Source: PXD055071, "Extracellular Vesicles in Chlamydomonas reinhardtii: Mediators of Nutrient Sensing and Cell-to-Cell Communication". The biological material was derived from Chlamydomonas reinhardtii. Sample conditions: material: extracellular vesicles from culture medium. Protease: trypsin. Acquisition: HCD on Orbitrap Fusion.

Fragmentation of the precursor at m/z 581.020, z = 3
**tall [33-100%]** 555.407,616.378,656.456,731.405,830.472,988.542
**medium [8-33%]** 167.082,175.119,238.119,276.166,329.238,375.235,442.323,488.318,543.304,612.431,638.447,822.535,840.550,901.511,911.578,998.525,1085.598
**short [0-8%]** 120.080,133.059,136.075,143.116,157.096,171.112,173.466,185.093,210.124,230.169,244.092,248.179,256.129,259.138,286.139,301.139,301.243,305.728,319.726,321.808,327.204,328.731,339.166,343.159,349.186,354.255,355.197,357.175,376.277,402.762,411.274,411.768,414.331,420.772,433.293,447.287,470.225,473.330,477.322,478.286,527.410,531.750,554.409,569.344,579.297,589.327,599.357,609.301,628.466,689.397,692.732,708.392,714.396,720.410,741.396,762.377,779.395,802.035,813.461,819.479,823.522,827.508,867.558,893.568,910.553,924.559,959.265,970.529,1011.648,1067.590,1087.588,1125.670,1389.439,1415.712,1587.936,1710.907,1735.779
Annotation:
- 175.119: y1
- 276.166: y2
- 375.235: y3
- 488.318: y4
- 616.378: y5
- 731.405: y6
- 830.472: y7
- 901.511: y8
- 988.542: y9
- 1085.598: y10
- 543.304: y10++
- 329.238: b1
- 442.323: b2
- 555.407: b3
- 656.456: b4
- 911.578: b7
- 1125.670: b9
- 259.138: y2-NH3
- 599.357: y5-NH3
- 970.529: y9-H2O
- 1067.590: y10-H2O
- 638.447: b4-H2O
- 822.535: b6-H2O
- 893.568: b7-H2O
- 301.243: a1
- 414.331: a2
- 527.410: a3
- 143.116: int(AV-CO)
- 157.096: int(PS-CO)
- 167.082: int(PS-H2O)
- 171.112: int(AV)
- 185.093: int(PS)
- 238.119: int(PSA-H2O)
- 244.092: int(DQ)
- 256.129: int(PSA)
- 286.139: int(TPS)
- 343.159: int(VDQ)
- 355.197: int(PSAV)
- 357.175: int(DQL)
- 470.225: int(PSAVD)
- 230.169: whole tag
Rank 1: [TMT6plex]-VLLTPSAVDQLVTR - 99%
Mods: a TMT 6/10/11-plex tag on the N-terminus; Chemical formula: C75[13C]4H138N19[15N]O23; Explained intensity: 77%; Cleavages seen: 13 of 13; Protein: Pherophorin domain-containing protein (CHLRE_10g420200v5, A0A2K3D939); Species: Chlamydomonas reinhardtii; Measured neutral mass: 1740.038 Da